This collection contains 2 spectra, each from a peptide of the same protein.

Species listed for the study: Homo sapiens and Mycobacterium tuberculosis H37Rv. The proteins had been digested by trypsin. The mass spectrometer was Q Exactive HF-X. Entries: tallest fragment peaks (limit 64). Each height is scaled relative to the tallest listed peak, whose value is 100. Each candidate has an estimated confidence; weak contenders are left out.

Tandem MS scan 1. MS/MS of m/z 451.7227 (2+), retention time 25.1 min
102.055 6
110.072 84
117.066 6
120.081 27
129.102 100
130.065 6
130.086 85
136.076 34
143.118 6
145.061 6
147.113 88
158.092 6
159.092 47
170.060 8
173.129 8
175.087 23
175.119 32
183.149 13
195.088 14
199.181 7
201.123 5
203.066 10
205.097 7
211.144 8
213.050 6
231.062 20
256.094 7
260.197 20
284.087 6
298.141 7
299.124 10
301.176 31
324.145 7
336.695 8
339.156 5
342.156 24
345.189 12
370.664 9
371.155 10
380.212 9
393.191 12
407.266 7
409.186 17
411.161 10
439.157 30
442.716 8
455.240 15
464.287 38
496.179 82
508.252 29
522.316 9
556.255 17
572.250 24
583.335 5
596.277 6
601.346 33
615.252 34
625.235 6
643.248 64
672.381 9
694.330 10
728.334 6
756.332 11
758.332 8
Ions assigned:
147.113 y1
260.197 y2
407.266 y3
464.287 y4
601.346 y5
301.176 y5++
672.381 y6
336.695 y6++
380.212 y7++
231.062 b2
439.157 b4
496.179 b5
643.248 b6
756.332 b7
129.102 y1-H2O
130.086 y1-NH3
213.050 b2-H2O
284.087 b3-H2O
625.235 b6-H2O
203.066 a2
411.161 a4
615.252 a6
728.334 a7
442.716 parent-H2O++
195.088 internal HG
205.097 internal GF
342.156 internal HGF
455.240 internal HGFL
110.072 H immonium
120.081 F immonium
Best match: [+27.9949]-DSAHGFLK
Confidence: 90%

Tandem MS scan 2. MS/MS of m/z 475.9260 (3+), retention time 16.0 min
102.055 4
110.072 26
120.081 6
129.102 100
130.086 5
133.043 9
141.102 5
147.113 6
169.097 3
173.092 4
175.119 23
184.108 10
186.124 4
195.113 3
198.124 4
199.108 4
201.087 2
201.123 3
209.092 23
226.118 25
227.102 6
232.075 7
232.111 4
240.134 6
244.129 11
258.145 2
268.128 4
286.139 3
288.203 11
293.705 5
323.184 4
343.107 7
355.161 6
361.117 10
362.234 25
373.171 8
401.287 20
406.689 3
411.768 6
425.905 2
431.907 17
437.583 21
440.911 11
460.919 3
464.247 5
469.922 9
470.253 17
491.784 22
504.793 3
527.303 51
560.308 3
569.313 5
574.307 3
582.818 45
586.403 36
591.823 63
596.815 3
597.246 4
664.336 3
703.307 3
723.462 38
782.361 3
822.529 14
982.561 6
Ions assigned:
175.119 y1
288.203 y2
401.287 y3
586.403 y4
293.705 y4++
723.462 y5
362.234 y5++
822.529 y6
411.768 y6++
982.561 y7
491.784 y7++
527.303 y8++
591.823 y9++
437.583 y10+++
244.129 b2
373.171 b3
703.307 b6
582.818 y9-H2O++
226.118 b2-H2O
227.102 b2-NH3
355.161 b3-H2O
469.922 parent-H2O+++
470.253 parent-NH3+++
173.092 internal EA-CO
201.087 internal EA
232.075 internal AC[+57.0215]
240.134 internal KE-H2O
258.145 internal KE
323.184 internal HK[+57.0215]
343.107 internal EAC[+57.0215]-H2O
361.117 internal EAC[+57.0215]
102.055 E immonium
110.072 H immonium
133.043 C(cam) immonium
Best match: DKEAC[+57.0215]VHK[+57.0215]ILR
Confidence: 90%

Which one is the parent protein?
Serotransferrin (TF, P02787, Homo sapiens).

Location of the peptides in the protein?
DSAHGFLK (316-323), DKEACVHKILR (611-621).

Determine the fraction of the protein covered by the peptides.
Coverage = 19/698 residues = 3%.